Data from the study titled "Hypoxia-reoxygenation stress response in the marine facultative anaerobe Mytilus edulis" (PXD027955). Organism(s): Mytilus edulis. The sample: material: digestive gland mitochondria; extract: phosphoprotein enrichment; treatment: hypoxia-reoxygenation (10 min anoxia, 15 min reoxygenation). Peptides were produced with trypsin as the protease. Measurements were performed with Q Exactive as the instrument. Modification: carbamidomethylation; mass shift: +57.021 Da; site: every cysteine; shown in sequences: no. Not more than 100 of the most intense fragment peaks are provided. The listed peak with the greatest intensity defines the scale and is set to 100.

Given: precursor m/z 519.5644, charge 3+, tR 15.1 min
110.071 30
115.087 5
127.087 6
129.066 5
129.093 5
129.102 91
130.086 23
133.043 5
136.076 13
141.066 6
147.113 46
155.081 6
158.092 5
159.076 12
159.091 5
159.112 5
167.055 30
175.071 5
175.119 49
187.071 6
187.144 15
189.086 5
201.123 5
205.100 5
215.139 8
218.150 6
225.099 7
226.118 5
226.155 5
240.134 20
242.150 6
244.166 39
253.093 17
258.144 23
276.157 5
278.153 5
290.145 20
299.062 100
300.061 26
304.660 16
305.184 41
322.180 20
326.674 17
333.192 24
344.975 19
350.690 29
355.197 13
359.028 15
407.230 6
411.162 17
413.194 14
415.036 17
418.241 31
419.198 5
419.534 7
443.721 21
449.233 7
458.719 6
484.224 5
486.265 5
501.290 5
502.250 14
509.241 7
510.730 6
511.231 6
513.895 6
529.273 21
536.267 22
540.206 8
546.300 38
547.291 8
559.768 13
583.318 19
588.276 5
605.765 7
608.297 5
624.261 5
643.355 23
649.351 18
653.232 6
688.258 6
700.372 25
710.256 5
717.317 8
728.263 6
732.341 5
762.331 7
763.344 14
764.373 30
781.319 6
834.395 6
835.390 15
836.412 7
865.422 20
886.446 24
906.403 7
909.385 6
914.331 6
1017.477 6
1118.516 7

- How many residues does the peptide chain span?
  Length: 14 residues.

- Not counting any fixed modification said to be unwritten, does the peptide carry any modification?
  None.

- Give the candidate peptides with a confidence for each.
  - ADDHTMGEGPQKDR, confident, 99%

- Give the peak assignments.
  110.071 imm H | 158.092 y1-NH3 | 159.076 a2 | 175.119 y1 | 187.071 b2 | 290.145 y2 | 322.180 y5²⁺ | 350.690 y6²⁺ | 418.241 y3 | 419.198 y11³⁺ | 419.534 y11³⁺ 13C | 443.721 y8²⁺ | 509.241 y9²⁺ | 529.273 y4-NH3 | 540.206 b5 | 546.300 y4 | 559.768 y10²⁺ | 643.355 y5 | 653.232 b6-H2O | 700.372 y6 | 710.256 b7-H2O | 728.263 b7 | 886.446 y8 | 914.331 b9 | 1017.477 y9 | 1118.516 y10